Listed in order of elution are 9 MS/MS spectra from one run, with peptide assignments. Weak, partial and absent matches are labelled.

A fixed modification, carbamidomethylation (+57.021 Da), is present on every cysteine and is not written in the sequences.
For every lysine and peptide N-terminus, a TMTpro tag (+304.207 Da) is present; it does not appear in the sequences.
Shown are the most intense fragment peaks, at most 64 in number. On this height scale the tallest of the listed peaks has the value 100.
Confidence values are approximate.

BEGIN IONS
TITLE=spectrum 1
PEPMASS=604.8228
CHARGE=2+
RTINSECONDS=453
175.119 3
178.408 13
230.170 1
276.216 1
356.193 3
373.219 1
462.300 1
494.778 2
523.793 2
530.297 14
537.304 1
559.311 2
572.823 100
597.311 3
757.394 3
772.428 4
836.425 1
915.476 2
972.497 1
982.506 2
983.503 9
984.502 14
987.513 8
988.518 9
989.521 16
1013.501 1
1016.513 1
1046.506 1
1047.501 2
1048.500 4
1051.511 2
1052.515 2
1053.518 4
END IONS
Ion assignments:
175.119,y(1) +R
373.219,y(3) +PT
757.394,y(6) +QQQ
836.425,b(4)
356.193,y(3)-NH3
772.428,b(4)-CH4SO
915.476,b(5)-H2O
1016.513,b(6)-H2O
572.823,precursor-CH4SO(2+)
Match: M[+15.9949]QQQPTR
Assignment confidence: highly likely
Explained intensity: 51% | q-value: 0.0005 | From protein: ATP-binding cassette sub-family F member 3 (ABCF3, Q9NUQ8) | Position in protein: 320-326 | Precursor neutral mass: 1207.631 Da

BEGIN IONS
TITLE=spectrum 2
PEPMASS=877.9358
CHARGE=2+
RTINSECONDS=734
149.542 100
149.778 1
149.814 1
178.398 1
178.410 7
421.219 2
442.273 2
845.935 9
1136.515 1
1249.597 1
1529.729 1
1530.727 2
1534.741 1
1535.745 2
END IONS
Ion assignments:
442.273,b(1) +H
421.219,y(3)-CH4SO
1136.515,y(10)-CH4SO
1249.597,y(11)-CH4SO
845.935,precursor-CH4SO(2+)
Match: HIMGQNVADYM[+15.9949]R
Assignment confidence: less likely
Next best: HIM[+15.9949]GQNVADYMR (less likely)
The peaks do not settle the modification site.
Precursor neutral mass: 1753.857 Da

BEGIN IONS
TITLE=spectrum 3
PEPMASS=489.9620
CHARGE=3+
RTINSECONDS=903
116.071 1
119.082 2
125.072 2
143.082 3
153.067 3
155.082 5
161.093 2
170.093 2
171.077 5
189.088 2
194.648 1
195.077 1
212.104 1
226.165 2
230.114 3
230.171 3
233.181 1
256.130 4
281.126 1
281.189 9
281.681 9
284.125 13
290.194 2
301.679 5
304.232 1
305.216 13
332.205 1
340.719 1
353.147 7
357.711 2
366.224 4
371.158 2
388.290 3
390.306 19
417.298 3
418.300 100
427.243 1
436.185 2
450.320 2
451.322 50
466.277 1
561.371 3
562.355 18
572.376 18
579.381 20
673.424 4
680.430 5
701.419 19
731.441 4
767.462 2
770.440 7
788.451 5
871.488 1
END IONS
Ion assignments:
451.322,y(1) +K
226.165,y(1)(2+)
579.381,y(2) +Q
290.194,y(2)(2+)
680.430,y(3) +T
340.719,y(3)(2+)
767.462,y(4) +S
418.300,b(1) +I
572.376,b(3) +PG
701.419,b(4) +E
788.451,b(5) +S
561.371,y(2)-H2O
562.355,y(2)-NH3
281.681,y(2)-NH3(2+)
332.205,y(3)-NH3(2+)
770.440,b(5)-H2O
871.488,b(6)-H2O
390.306,a(1)
673.424,a(4)
155.082,int. PG
161.093,int. ST-CO
171.077,int. ST-H2O
189.088,int. ST
212.104,int. TQ-H2O
230.114,int. TQ
284.125,int. PGE
371.158,int. PGES
305.216,whole tag
Match: IPGESTQK
Assignment confidence: almost certain
Explained intensity: 83% | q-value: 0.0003 | From protein: Omega-amidase NIT2 (NIT2, Q9NQR4) | Position in protein: 61-68 | Precursor neutral mass: 1466.864 Da

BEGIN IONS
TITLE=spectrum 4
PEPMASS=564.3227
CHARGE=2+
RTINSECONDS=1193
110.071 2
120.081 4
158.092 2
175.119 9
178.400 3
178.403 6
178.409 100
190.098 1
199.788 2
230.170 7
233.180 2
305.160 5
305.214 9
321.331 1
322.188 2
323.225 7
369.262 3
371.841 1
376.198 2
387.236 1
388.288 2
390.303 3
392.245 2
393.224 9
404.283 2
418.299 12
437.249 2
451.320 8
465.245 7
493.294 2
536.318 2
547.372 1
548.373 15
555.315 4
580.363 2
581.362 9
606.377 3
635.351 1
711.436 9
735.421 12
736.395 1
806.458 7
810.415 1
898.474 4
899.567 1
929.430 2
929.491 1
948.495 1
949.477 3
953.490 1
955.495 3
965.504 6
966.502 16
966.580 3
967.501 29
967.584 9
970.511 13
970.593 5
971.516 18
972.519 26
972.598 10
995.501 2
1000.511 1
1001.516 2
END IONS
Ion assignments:
175.119,y(1) +R
322.188,y(2) +F
393.224,y(3) +A
635.351,y(5) +LE
736.395,y(6) +T
392.245,b(1) +S
493.294,b(2) +T
606.377,b(3) +L
735.421,b(4) +E
806.458,b(5) +A
158.092,y(1)-NH3
305.160,y(2)-NH3
376.198,y(3)-NH3
555.315,precursor-H2O(2+)
120.081,Imm-F
305.214,whole tag
Match: STLEAFR
Assignment confidence: highly likely
Explained intensity: 17% | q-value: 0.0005 | From protein: Palmitoyltransferase ZDHHC2 (ZDHHC2, Q9UIJ5) | Position in protein: 241-247 | Precursor neutral mass: 1126.631 Da

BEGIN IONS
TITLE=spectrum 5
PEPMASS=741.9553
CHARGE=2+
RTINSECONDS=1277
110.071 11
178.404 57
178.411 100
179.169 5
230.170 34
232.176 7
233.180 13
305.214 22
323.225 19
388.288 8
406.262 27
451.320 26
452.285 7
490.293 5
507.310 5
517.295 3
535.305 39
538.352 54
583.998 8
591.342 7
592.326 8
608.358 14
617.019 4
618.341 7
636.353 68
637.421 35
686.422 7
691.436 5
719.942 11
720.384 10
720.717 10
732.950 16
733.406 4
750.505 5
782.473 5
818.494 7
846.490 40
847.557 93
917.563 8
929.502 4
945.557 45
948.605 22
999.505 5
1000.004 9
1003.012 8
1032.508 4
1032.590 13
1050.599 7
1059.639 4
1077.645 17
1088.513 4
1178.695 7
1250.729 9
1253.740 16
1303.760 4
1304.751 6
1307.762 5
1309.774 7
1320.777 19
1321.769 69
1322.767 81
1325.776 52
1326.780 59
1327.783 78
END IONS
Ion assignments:
451.320,y(1) +K
538.352,y(2) +S
637.421,y(3) +V
750.505,y(4) +I
847.557,y(5) +P
948.605,y(6) +T
1077.645,y(7) +E
406.262,b(1) +T
535.305,b(2) +E
636.353,b(3) +T
733.406,b(4) +P
846.490,b(5) +I
945.557,b(6) +V
1032.590,b(7) +S
1059.639,y(7)-H2O
517.295,b(2)-H2O
618.341,b(3)-H2O
507.310,a(2)
608.358,a(3)
818.494,a(5)
917.563,a(6)
732.950,precursor-H2O(2+)
305.214,whole tag
Match: TETPIVSK
Assignment confidence: almost certain
Explained intensity: 42% | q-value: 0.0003 | From protein: Vesicle-associated membrane protein-associated protein B/C (VAPB, O95292) | Position in protein: 148-155 | Precursor neutral mass: 1481.896 Da

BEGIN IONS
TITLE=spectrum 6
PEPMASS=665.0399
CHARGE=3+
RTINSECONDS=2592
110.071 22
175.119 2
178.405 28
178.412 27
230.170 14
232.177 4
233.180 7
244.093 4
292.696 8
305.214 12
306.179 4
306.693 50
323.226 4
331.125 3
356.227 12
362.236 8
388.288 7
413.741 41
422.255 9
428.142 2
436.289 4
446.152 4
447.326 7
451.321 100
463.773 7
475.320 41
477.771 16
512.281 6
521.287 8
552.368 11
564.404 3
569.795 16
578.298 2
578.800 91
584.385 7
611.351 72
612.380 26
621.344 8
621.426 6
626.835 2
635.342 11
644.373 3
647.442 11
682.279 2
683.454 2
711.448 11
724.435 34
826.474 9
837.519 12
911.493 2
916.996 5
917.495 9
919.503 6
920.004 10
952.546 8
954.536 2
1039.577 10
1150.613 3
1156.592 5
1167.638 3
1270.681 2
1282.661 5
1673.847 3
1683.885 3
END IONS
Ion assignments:
451.321,y(1) +K
611.351,y(2) +C
306.179,y(2)(2+)
724.435,y(3) +L
837.519,y(4) +L
952.546,y(5) +D
1039.577,y(6) +S
1167.638,y(7) +Q
1282.661,y(8) +D
362.236,b(1) +G
475.320,b(2) +I
612.380,b(3) +H
306.693,b(3)(2+)
711.448,b(4) +V
356.227,b(4)(2+)
826.474,b(5) +D
413.741,b(5)(2+)
954.536,b(6) +Q
477.771,b(6)(2+)
521.287,b(7)(2+) +S
1156.592,b(8) +D
578.800,b(8)(2+)
635.342,b(9)(2+) +L
1150.613,y(7)-NH3
512.281,b(7)-H2O(2+)
569.795,b(8)-H2O(2+)
626.835,b(9)-NH3(2+)
447.326,a(2)
584.385,a(3)
683.454,a(4)
244.093,int. DQ
331.125,int. DQS
446.152,int. DQSD
110.071,Imm-H
305.214,whole tag
Match: GIHVDQSDLLCK
Assignment confidence: almost certain
Explained intensity: 76% | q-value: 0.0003 | From protein: Rab5 GDP/GTP exchange factor (RABGEF1, Q9UJ41) | Position in protein: 9-20 | Precursor neutral mass: 1992.098 Da

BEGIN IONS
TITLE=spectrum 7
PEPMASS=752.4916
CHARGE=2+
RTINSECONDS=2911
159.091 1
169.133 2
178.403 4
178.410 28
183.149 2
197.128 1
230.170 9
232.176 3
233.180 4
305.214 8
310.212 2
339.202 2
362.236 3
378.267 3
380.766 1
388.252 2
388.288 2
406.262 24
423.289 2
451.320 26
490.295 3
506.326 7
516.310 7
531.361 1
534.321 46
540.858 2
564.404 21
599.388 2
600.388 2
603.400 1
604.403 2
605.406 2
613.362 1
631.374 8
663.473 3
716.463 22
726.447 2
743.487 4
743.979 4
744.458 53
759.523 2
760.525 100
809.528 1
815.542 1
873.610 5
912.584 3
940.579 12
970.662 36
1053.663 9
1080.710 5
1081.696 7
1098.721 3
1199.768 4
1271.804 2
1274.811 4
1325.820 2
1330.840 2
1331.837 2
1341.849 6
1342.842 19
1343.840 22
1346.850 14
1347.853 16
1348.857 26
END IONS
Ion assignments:
451.320,y(1) +K
564.404,y(2) +L
663.473,y(3) +V
760.525,y(4) +P
380.766,y(4)(2+)
873.610,y(5) +I
970.662,y(6) +P
1098.721,y(7) +Q
406.262,b(1) +T
534.321,b(2) +Q
631.374,b(3) +P
744.458,b(4) +I
940.579,b(6) +PV
1053.663,b(7) +L
1081.696,y(7)-NH3
516.310,b(2)-H2O
613.362,b(3)-H2O
726.447,b(4)-H2O
378.267,a(1)
506.326,a(2)
716.463,a(4)
912.584,a(6)
743.487,precursor-H2O(2+)
743.979,precursor-NH3(2+)
169.133,int. PV-CO
197.128,int. PV
310.212,int. IPV
339.202,int. QPI
305.214,whole tag
Match: TQPIPVLK
Assignment confidence: almost certain
Explained intensity: 68% | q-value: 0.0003 | From protein: Lysine-specific demethylase 9 (RSBN1, Q5VWQ0) | Position in protein: 774-781 | Precursor neutral mass: 1502.969 Da

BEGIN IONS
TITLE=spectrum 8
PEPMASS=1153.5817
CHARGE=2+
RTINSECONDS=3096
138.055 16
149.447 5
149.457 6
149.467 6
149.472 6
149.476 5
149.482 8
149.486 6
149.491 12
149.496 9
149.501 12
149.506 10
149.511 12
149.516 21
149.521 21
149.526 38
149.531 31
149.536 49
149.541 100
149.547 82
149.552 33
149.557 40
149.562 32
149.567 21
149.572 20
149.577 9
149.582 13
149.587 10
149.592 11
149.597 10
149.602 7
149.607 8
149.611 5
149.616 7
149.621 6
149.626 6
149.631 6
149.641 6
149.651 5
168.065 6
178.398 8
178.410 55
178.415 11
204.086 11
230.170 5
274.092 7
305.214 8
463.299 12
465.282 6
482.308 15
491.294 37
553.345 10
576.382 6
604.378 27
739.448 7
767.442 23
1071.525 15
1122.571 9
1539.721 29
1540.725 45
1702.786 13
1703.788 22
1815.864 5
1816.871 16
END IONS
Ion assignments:
482.308,y(4)
553.345,y(5) +A
1071.525,y(9)
1539.721,y(13)
1702.786,y(14) +Y
1815.864,y(15) +I
491.294,b(1) +W
604.378,b(2) +I
767.442,b(3) +Y
465.282,y(4)-NH3
463.299,a(1)
576.382,a(2)
739.448,a(3)
305.214,whole tag
1540.725,y(13) M+1
1703.788,y(14) M+1
Match: WIYPQQDCQTEAPPLR
Assignment confidence: highly likely
Explained intensity: 25% | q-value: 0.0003 | From protein: BAG family molecular chaperone regulator 4 (BAG4, O95429) | Position in protein: 186-201 | Precursor neutral mass: 2305.149 Da

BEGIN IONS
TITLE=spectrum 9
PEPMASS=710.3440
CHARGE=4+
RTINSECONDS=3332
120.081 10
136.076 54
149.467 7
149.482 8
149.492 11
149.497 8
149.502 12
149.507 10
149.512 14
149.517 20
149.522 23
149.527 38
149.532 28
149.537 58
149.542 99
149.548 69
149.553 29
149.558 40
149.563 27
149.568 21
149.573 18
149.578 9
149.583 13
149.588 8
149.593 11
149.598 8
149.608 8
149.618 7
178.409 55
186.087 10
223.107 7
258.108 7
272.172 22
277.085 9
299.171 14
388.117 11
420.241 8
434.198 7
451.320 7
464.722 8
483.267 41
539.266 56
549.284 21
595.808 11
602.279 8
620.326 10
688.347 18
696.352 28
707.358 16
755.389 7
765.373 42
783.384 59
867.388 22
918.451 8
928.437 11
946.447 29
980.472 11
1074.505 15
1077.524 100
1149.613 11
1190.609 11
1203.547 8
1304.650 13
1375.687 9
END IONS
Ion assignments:
272.172,y(2) +PR
483.267,y(4) +PN
620.326,y(5) +H
707.358,y(6) +S
867.388,y(7) +C
434.198,y(7)(2+)
980.472,y(8) +L
1077.524,y(9) +P
539.266,y(9)(2+)
1190.609,y(10) +L
595.808,y(10)(2+)
1304.650,y(11) +N
1375.687,y(12) +A
688.347,y(12)(2+)
420.241,b(1) +D
549.284,b(2) +E
696.352,b(3) +F
783.384,b(4) +S
946.447,b(5) +Y
1074.505,b(6) +Q
1203.547,b(7) +E
765.373,b(4)-H2O
928.437,b(5)-H2O
755.389,a(4)
918.451,a(5)
186.087,int. AN
258.108,int. QE
277.085,int. EM[+15.9949]
299.171,int. IAN
120.081,Imm-F
136.076,Imm-Y
Match: DEFSYQEM[+15.9949]IANLPLCSHPNPR
Assignment confidence: almost certain
Explained intensity: 49% | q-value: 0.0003 | From protein: Spermidine synthase (SRM, P19623) | Position in protein: 75-95 | Precursor neutral mass: 2837.347 Da

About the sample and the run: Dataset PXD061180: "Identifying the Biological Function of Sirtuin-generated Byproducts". Sample: Homo sapiens. Experimental condition: strain: HCT116; material: cell lysate; extract: soluble fraction after 48-58 °C heat gradient; multiplexed treatments: water control, O-acetyl-ADP-ribose, ADP-ribose, nicotinamide, NAD, AMP (1 mM each). Enzyme used for proteolysis: trypsin. Spectra were acquired by HCD fragmentation; the instrument was Orbitrap Fusion Lumos.